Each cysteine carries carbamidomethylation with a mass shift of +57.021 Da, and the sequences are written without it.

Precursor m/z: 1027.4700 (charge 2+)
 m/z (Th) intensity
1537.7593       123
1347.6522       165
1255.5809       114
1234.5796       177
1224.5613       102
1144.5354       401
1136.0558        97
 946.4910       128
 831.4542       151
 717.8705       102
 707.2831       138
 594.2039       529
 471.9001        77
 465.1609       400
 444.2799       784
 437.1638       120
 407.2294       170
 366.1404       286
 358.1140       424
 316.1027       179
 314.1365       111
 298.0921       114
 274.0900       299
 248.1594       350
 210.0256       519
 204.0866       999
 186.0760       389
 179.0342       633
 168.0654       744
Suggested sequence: [Formyl]-SSDFELLCQDGTTQPVTK - 0.25; S[Formyl]SDFELLCQDGTTQPVTK - 0.05; SS[Formyl]DFELLCQDGTTQPVTK - 0.05; something else - 0.65
The fragments leave the site open.
Labelled peaks, assuming the first:
248.1594	y2
437.1638	a4
444.2799	y4
465.1609	b4
594.2039	b5
707.2831	b6
831.4542	y8
946.4910	y9
1234.5796	y11
1347.6522	y12

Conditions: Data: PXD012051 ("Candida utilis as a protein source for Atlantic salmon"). Biological source: Salmo salar. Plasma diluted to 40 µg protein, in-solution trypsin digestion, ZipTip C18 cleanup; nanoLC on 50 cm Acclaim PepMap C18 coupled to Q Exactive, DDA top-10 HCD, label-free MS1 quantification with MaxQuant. The sample: material: blood plasma. The peptides result from digestion with trypsin. These spectra were measured on Q Exactive.